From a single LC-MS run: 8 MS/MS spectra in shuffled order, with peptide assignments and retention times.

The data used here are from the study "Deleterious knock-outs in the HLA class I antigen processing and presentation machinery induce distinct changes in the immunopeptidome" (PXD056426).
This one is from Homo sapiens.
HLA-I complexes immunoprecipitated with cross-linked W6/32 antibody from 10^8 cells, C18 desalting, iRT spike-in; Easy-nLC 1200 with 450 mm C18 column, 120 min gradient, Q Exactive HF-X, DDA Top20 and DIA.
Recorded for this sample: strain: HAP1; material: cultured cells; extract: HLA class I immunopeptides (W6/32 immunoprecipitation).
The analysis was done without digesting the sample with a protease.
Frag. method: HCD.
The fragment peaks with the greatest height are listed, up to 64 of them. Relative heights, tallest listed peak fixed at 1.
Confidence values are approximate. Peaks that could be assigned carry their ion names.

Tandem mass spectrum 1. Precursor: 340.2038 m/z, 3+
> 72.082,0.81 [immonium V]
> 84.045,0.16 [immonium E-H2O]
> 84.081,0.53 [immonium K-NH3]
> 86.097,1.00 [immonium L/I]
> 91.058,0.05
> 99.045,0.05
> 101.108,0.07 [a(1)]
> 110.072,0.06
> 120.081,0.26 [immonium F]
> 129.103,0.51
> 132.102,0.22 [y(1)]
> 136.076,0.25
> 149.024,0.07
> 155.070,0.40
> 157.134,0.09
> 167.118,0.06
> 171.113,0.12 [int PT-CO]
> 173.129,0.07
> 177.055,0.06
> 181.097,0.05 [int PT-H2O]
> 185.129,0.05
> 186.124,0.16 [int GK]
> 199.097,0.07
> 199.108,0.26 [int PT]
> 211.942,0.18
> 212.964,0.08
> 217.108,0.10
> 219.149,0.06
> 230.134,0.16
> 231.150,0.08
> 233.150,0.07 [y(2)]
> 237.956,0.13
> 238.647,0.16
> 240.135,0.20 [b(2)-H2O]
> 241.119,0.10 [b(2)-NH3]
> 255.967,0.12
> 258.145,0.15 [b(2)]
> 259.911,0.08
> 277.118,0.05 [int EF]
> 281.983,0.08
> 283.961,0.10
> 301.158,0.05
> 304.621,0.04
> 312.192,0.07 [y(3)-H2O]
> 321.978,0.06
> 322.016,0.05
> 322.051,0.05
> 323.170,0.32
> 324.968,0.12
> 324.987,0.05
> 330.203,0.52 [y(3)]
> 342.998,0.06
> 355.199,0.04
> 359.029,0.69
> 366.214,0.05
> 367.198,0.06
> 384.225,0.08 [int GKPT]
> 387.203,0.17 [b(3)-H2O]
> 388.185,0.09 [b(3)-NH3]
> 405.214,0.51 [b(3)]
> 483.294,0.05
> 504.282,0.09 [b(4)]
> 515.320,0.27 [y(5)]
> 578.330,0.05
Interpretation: KEFVGKPTI
Posterior probability: 99%
RT: 51.9 min

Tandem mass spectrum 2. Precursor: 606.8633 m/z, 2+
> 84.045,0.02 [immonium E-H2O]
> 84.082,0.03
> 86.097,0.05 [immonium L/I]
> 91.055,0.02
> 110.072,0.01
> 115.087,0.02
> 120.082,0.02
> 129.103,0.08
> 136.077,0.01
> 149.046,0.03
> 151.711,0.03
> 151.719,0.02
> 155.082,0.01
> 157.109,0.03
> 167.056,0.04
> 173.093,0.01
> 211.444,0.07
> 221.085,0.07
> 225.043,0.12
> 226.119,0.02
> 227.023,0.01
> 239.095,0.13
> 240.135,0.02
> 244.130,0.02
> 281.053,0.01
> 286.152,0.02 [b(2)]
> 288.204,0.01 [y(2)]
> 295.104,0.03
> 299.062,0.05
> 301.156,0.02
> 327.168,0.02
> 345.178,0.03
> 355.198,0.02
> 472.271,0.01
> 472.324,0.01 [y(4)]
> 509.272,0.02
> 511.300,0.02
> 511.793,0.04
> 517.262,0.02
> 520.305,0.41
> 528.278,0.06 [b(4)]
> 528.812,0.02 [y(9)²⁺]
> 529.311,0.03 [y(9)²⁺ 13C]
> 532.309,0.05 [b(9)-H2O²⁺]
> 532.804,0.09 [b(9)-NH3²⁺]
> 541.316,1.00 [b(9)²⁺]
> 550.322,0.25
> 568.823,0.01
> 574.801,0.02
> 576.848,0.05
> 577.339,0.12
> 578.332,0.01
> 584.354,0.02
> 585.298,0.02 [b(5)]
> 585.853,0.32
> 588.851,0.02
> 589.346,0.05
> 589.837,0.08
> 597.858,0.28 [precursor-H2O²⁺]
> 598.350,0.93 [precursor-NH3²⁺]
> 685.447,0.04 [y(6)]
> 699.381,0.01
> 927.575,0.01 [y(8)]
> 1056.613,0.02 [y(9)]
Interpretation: REIEGRAIRL
Posterior probability: 99%
RT: 48.0 min

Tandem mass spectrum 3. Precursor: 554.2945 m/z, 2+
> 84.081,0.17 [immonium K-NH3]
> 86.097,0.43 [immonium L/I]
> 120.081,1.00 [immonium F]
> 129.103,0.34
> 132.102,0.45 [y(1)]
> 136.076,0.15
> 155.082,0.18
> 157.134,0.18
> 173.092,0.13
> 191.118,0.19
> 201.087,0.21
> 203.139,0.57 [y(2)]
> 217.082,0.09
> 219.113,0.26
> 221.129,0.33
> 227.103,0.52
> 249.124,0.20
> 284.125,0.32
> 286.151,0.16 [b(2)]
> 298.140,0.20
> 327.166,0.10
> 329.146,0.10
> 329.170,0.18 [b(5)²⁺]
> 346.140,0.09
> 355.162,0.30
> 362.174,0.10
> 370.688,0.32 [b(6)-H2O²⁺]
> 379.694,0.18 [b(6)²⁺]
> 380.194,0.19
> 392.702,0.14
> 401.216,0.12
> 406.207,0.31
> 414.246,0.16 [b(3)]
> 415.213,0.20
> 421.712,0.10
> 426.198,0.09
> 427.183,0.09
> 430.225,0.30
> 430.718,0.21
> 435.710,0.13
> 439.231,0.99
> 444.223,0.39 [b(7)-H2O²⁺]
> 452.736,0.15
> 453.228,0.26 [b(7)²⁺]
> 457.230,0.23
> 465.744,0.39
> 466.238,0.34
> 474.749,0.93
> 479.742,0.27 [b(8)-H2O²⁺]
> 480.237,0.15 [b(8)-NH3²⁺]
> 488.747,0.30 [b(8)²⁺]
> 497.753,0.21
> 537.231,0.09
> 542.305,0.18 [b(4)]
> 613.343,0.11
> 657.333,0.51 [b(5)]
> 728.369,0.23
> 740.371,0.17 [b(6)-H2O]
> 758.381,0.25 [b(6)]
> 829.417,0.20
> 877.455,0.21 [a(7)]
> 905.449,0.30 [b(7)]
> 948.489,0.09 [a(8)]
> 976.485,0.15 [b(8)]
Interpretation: REKQDTFAL
Posterior probability: 99%
RT: 54.2 min

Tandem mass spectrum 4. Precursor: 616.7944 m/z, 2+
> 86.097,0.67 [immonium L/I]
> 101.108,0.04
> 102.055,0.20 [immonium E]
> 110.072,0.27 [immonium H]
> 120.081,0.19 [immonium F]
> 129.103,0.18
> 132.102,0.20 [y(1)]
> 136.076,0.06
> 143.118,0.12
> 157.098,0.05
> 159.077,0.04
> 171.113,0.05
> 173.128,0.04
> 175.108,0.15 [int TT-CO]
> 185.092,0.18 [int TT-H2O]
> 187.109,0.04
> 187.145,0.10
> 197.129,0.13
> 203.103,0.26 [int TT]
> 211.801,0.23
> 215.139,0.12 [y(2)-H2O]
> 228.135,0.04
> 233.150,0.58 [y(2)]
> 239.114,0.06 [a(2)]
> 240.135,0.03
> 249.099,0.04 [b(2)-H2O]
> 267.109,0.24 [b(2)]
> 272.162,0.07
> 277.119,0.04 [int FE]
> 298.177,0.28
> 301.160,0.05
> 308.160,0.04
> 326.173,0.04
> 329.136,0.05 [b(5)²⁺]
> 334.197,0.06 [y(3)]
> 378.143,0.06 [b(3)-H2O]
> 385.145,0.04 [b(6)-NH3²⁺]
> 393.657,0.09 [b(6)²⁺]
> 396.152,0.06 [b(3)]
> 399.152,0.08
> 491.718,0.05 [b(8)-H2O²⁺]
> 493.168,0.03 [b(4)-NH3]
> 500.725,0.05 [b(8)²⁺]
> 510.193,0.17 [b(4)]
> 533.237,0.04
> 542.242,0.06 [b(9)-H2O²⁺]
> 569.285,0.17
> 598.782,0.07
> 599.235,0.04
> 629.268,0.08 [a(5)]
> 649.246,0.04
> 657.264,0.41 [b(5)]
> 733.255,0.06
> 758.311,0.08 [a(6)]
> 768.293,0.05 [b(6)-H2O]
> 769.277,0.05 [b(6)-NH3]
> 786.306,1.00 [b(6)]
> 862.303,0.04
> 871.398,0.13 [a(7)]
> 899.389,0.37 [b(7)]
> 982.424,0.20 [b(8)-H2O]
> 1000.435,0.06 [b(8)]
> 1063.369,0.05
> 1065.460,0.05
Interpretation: HEENFEITTL
Posterior probability: 99%
RT: 87.7 min

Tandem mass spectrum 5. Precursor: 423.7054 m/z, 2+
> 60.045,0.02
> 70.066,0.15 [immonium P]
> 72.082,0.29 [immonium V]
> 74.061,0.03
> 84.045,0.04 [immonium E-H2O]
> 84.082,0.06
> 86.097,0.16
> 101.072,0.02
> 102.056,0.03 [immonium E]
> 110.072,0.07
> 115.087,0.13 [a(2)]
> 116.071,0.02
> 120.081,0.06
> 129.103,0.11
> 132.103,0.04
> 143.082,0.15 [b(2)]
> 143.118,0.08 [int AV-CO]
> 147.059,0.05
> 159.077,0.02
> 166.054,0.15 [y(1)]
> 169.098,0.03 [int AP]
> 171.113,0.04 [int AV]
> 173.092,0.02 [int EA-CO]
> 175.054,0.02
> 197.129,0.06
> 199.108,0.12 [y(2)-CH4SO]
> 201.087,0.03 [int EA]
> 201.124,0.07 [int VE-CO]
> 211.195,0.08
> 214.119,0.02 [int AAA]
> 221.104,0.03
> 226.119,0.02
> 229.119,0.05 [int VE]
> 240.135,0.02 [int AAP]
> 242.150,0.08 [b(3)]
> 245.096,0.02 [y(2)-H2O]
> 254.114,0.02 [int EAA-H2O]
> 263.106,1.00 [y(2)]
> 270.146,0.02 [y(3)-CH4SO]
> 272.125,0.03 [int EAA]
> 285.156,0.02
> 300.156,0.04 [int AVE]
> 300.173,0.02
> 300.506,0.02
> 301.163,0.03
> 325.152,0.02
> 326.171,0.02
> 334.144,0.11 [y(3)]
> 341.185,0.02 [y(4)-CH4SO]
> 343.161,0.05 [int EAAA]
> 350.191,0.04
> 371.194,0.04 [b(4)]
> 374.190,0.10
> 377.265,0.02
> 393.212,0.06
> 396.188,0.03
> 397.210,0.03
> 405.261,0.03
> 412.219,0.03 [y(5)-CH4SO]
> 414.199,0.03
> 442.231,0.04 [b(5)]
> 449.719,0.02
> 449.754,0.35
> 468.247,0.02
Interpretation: AAVEAAAPM[Oxidation]
Posterior probability: 99%
RT: 42.4 min

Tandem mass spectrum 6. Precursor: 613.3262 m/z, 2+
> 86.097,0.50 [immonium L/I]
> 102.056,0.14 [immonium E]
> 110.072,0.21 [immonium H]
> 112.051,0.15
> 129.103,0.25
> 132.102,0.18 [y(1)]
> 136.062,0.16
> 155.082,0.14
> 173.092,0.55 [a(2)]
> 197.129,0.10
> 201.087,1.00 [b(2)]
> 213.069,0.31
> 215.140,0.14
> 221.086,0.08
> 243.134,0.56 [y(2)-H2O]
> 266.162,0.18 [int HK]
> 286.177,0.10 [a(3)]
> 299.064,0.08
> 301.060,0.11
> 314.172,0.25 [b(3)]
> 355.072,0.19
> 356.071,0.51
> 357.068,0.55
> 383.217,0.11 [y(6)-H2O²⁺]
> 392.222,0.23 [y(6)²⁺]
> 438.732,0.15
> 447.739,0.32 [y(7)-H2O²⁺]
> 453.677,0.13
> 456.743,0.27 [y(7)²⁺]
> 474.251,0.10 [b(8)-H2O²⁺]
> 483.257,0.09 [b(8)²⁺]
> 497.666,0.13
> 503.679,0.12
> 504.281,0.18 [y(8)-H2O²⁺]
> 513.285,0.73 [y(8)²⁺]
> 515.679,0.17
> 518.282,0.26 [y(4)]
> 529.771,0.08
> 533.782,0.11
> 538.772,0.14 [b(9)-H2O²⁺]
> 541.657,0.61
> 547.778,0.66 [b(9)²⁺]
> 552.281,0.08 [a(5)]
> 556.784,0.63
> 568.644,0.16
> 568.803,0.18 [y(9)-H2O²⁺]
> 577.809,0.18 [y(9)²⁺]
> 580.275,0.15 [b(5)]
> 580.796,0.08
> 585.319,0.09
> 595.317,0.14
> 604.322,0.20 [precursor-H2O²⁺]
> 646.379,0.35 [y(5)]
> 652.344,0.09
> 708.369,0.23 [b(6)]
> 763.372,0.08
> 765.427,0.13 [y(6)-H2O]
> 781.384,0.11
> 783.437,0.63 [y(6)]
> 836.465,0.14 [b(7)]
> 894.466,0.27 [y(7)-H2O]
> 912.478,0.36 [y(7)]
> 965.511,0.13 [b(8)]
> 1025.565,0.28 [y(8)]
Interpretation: AEIEHKKEEL
Posterior probability: 99%
RT: 25.3 min

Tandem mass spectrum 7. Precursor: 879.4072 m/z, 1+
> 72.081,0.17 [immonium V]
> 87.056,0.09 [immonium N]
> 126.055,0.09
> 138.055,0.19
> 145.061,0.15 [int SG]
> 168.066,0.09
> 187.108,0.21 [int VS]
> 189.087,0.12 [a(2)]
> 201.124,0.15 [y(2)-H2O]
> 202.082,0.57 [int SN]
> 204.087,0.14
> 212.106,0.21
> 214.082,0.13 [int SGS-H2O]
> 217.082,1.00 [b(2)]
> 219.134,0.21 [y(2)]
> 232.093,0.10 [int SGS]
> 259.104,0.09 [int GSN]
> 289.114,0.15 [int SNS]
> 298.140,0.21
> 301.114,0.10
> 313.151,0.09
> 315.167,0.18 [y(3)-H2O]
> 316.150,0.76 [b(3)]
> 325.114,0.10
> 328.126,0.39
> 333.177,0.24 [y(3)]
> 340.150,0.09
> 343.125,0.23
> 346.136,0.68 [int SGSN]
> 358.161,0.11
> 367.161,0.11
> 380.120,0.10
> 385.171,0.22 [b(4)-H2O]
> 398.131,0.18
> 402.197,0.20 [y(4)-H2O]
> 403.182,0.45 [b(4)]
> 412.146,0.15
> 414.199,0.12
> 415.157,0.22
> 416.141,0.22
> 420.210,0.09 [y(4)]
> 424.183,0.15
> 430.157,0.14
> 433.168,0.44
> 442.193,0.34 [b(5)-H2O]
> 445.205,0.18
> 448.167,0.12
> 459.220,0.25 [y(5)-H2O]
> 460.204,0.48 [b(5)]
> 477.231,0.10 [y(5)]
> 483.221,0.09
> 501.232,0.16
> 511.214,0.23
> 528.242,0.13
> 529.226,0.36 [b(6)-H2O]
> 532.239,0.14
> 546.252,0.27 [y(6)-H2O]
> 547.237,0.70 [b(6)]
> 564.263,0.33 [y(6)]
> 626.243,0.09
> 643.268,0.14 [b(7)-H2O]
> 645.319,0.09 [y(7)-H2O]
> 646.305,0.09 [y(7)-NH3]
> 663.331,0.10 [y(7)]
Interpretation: SEVSGSNSL
Posterior probability: 98%
RT: 42.3 min

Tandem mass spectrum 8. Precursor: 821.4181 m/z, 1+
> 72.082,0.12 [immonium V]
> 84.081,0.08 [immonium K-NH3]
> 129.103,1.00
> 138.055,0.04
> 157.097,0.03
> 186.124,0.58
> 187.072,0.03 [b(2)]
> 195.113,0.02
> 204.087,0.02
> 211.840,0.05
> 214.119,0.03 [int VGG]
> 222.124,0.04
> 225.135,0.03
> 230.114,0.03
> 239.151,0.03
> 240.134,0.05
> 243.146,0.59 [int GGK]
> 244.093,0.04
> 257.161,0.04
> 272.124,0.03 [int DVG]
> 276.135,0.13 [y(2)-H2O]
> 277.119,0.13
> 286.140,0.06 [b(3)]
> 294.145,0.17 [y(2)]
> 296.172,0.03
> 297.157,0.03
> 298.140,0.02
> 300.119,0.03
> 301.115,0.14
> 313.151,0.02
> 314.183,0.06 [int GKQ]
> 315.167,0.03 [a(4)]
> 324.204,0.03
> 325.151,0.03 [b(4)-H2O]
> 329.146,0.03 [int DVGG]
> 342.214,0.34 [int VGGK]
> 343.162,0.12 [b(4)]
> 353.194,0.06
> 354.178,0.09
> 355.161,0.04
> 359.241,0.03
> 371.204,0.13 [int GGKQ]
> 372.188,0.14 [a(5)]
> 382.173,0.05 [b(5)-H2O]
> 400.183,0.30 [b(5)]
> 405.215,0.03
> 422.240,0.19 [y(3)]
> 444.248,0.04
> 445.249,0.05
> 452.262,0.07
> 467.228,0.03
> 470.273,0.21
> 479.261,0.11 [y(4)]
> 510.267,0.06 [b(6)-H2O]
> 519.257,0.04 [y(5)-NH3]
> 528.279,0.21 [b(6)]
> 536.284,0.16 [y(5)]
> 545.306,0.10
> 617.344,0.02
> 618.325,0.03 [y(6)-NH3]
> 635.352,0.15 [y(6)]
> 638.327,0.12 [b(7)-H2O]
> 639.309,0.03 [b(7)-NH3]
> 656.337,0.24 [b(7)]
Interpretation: ADVGGKQF
Posterior probability: 99%
RT: 51.2 min